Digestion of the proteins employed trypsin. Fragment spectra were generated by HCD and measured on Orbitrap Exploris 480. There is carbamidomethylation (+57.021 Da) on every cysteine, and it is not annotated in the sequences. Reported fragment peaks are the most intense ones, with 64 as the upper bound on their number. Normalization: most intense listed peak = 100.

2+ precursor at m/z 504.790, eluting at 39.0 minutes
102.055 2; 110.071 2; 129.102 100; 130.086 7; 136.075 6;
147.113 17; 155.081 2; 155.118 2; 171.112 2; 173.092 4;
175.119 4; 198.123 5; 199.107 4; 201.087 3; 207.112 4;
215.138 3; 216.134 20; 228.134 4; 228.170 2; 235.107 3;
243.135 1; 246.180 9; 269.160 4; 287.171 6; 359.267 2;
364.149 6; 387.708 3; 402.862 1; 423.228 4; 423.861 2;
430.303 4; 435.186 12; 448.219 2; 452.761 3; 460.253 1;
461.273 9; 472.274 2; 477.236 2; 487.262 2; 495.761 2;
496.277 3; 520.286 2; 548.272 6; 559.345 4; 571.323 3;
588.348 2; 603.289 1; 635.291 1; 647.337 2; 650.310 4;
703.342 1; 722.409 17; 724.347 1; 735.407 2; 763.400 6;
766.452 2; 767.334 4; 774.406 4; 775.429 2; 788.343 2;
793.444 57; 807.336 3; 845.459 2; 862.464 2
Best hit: SKAYEAIVK [secure]
Mods: none
Chemical formula: C46H77N11O14
Calculated monoisotopic mass: 1007.5651 Da
Backbone bonds with an ion: 8 of 8
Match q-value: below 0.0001
Observed mass: 1007.565 Da
Stretches of unproven order: none
Annotation:
102.055,E immonium
129.102,y1-H2O
130.086,y1-NH3
136.075,Y immonium
147.113,y1
173.092,internal EA-CO
198.123,b2-H2O
199.107,b2-NH3
201.087,internal EA
207.112,internal AY-CO
216.134,b2
228.170,y2-H2O
235.107,internal AY
246.180,y2
269.160,b3-H2O
287.171,b3
359.267,y3
364.149,internal AYE
423.228,b8-NH3++
430.303,y4
435.186,internal AYEA
452.761,y8-NH3++
461.273,y8++
477.236,internal YEAI
496.277,precursor-NH3++
559.345,y5
650.310,b6
722.409,y6
735.407,a7
763.400,b7
775.429,y7-H2O
793.444,y7
862.464,b8